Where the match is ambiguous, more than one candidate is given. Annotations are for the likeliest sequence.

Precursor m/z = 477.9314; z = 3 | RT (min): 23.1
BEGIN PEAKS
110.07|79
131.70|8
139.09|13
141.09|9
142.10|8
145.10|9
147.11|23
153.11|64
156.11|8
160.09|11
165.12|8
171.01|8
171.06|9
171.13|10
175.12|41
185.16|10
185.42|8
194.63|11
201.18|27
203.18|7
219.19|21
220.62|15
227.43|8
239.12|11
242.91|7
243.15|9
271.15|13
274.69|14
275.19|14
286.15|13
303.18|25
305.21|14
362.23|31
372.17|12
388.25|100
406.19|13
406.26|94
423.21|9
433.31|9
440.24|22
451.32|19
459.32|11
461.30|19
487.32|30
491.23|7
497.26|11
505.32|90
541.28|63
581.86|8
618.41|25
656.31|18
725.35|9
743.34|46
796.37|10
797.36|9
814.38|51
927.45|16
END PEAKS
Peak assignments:
ion	m/z
y_1 +R	175.12
y_2 +Q	303.18
y_3 +H	440.24
y_3^2	220.62
y_4 +T	541.28
y_4^2	271.15
y_5 +D	656.31
y_6 +S	743.34
y_6^2	372.17
y_7 +A	814.38
y_8 +L	927.45
b_1 +(itraq8)-T	406.26
b_2 +V	505.32
b_3 +L	618.41
y_2-NH3	286.15
y_3-NH3	423.21
y_7-H2O	796.37
y_7-NH3	797.36
b_2-H2O	487.32
internal-TH	239.12
imm(H)	110.07
tag ion	305.21
Proposed sequence: (itraq8)-TVLASDTHQR (99%)
Formula: C53[13C]7H102N19[15N]O20
Calculated monoisotopic mass: 1430.7784 Da
Error: -4.2 ppm
Matched intensity: 56%
Cleavages seen: 9 of 9
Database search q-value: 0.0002
Neutral mass: 1430.772 Da

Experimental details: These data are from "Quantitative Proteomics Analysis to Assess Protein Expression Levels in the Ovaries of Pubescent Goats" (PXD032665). The origin of the sample is Capra hircus. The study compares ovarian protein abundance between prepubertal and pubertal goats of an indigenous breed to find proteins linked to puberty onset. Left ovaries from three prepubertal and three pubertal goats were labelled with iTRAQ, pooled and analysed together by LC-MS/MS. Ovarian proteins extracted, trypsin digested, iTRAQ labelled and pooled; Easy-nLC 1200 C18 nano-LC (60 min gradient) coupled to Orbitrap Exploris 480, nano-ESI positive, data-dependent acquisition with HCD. Sample conditions: strain: Anhui white goat; material: ovary; itraq mix: prepubertal and pubertal ovaries. Protein cleavage by trypsin.